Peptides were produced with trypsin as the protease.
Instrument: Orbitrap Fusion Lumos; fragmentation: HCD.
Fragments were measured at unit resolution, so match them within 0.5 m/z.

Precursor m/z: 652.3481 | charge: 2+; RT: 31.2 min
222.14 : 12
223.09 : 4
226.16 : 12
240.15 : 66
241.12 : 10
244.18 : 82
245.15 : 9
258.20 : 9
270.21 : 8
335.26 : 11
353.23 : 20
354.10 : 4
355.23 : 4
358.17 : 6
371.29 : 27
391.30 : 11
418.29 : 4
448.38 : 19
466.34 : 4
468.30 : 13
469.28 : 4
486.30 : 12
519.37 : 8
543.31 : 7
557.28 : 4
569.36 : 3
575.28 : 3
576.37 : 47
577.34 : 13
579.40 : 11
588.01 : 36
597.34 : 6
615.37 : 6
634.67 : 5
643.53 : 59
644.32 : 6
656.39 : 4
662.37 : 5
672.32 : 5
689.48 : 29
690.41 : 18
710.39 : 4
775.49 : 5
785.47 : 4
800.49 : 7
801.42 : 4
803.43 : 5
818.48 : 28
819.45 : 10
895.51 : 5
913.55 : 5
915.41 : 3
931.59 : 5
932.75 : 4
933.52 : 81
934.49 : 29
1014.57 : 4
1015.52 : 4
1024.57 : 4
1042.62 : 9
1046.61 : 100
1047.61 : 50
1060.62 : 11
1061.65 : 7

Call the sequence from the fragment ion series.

For precursor m/z 652.3481 and charge 2+: neutral mass 1302.682 Da.

y series, C-terminal end first, starting from the mass of water plus a proton (19.018):
y2 244.18: +225.16 = a gap, perhaps K/Q + P
y3 391.30: +147.12 = F
y4 448.38: +57.08 = G
y5 519.37: +70.99 = A
y6 576.37: +57.00 = G
y7 689.48: +113.11 = L/I
y8 818.48: +129.00 = E
y9 933.52: +115.04 = D
y10 1046.61: +113.09 = L/I
The last y ion falls 257.08 short of MH+, which corresponds to a gap, perhaps A + W, or C(+57.02) + P, or E + K/Q, or R + T

b series, reading in from the N-terminus, initial value a proton (1.007):
b2 258.20: +257.19 = a gap, perhaps A + W, or C(+57.02) + P, or E + K/Q, or R + T
b3 371.29: +113.09 = L/I
b4 486.30: +115.01 = D
b5 615.37: +129.07 = E
b7 785.47: +170.10 = a gap, perhaps A + V, or G + L/I
b(n) 913.55: +128.08 = a gap, perhaps K/Q, or A + G
b(n) 1060.62: +147.07 = F
MH+ - H2O - last b ion: 225.06 = a gap, perhaps K/Q + P

From these steps alone: [257.19 Da]LDELGAGF[225.16 Da]. Each L may be isoleucine.

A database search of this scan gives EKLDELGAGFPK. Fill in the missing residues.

- EK: calculated 257.138, observed 257.19
- PK: calculated 225.148, observed 225.16
Whole peptide: calculated 1302.682 Da, measured 1302.682.

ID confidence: very high
Ion assignments:
ion	m/z
y(2)-H2O	226.16
b(2)-H2O	240.15
y(2)	244.18
b(2)	258.20
b(3)-H2O	353.23
b(3)-H2O isotope	354.10
b(3)	371.29
y(3)	391.30
y(4)	448.38
b(4)-H2O	468.30
b(4)	486.30
y(5)	519.37
y(6)	576.37
y(6) isotope	577.34
y(11)++	588.01
b(5)-H2O	597.34
b(5)	615.37
prec-H2O++	643.53
y(7)	689.48
b(6)-H2O	710.39
b(7)	785.47
y(8)-H2O	800.49
y(8)	818.48
y(8) isotope	819.45
b(9)-H2O	895.51
b(9)	913.55
y(9)-H2O	915.41
y(9)	933.52
y(9) isotope	934.49
b(10)-H2O	1042.62
y(10)	1046.61
y(10) isotope	1047.61
b(10)	1060.62
b(10) isotope	1061.65